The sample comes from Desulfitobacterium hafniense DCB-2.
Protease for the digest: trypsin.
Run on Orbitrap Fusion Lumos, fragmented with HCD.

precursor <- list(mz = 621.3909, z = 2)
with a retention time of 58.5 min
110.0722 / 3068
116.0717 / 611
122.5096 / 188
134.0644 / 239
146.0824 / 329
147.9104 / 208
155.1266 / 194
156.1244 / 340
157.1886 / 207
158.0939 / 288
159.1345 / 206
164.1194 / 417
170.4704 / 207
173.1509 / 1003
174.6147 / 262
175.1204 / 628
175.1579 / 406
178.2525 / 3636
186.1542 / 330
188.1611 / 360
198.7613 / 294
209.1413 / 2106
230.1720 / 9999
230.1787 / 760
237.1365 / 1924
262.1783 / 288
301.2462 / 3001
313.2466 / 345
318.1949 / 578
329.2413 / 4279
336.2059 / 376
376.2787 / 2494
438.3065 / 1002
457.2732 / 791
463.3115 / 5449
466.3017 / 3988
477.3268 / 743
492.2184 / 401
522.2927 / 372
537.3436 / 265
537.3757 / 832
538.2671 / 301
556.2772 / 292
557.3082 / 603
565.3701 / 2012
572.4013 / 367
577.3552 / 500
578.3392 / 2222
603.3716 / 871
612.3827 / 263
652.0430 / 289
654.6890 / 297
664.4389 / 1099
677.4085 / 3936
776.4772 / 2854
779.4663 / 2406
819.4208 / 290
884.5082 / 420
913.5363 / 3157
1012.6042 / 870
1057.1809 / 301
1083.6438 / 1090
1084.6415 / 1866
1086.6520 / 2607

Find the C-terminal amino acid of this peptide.
That is lysine (K).

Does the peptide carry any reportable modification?
Yes, the peptide is modified: a TMT 6/10/11-plex tag on the N-terminus and a TMT 6/10/11-plex tag on K7.

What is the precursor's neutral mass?
First m/z − 1.00728, then × 2: 1240.767 Da.

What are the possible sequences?
[TMT6plex]-VHVVDSK[TMT6plex]
Confidence: 99%

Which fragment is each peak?
H immonium 110.07, internal HV-CO 209.14, tag ion 230.17, internal HV 237.14, a1 301.25, b1 329.24, internal HVV 336.21, y1 376.28, a2 438.31, y6^2 457.27, y2 463.31, b2 466.30, a3 537.38, b3 565.37, y3 578.34, p-H2O^2 612.38, b4 664.44, y4 677.41, y5 776.48, b5 779.47, y6 913.54

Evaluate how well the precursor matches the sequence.
Calc. m/z 621.3845, error +10.2 ppm.